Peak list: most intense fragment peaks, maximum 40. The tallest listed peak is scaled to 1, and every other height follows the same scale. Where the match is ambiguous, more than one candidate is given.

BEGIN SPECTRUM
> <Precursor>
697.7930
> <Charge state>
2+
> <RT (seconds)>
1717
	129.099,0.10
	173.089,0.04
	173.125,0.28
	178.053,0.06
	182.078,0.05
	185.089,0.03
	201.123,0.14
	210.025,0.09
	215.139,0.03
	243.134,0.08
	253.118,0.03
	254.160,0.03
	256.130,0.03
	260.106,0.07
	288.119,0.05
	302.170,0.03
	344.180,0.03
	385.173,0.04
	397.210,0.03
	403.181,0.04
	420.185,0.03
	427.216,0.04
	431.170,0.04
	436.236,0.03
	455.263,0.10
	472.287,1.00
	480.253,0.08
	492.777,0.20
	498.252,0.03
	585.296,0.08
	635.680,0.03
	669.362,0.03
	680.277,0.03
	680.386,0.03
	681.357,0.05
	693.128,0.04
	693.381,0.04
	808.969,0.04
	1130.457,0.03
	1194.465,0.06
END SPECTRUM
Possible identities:
1. TVTSSDEM(+15.99)MKSY (confidence 45%)
2. TVTSSDEMM(+15.99)KSY (confidence 40%)
Neutral mass: 1393.571 Da
Annotated peaks for the leading candidate: 173.125 -> a2; 182.078 -> y1; 201.123 -> b2; 302.170 -> b3; 397.210 -> y3; 1130.457 -> y10-64; 1194.465 -> y10

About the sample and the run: Biological source: Homo sapiens. Digestion: chymotrypsin. Fragmentation: HCD; instrument: Q Exactive Plus.